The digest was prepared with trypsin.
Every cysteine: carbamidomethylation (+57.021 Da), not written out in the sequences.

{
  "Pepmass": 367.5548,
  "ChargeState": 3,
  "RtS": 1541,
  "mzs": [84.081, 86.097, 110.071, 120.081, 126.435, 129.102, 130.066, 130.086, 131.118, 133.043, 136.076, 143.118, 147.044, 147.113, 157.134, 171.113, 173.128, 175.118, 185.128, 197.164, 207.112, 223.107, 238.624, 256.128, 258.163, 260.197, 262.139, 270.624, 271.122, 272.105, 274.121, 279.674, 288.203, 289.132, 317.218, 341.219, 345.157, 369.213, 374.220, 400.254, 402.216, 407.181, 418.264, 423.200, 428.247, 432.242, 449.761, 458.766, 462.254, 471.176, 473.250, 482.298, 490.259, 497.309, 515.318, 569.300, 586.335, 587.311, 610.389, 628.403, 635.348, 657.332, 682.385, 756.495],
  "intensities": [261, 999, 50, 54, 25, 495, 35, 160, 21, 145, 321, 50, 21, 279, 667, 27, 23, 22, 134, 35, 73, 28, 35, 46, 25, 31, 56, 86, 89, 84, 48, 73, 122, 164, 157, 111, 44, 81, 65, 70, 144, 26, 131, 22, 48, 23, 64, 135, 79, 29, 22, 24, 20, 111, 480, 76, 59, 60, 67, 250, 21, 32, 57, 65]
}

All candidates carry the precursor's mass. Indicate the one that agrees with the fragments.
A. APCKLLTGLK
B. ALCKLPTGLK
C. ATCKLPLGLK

Candidate B.

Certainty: high, 99%
Peak assignments:
mz,ion
84.081,immonium K-NH3
86.097,immonium L/I
129.102,y1-H2O
130.086,y1-NH3
133.043,immonium C(cam)
143.118,internal GL-CO
147.113,y1
157.134,a2
171.113,internal GL
185.128,b2
256.128,internal PTG
258.163,y5^2+
260.197,y2
274.121,internal LC
289.132,internal CK
317.218,y3
345.157,b3
369.213,internal LPTG
400.254,y4-H2O
402.216,internal LCK
418.264,y4
449.761,y8-H2O^2+
458.766,y8^2+
473.250,b4
497.309,y5-H2O
515.318,y5
586.335,b5
610.389,y6-H2O
628.403,y6
756.495,y7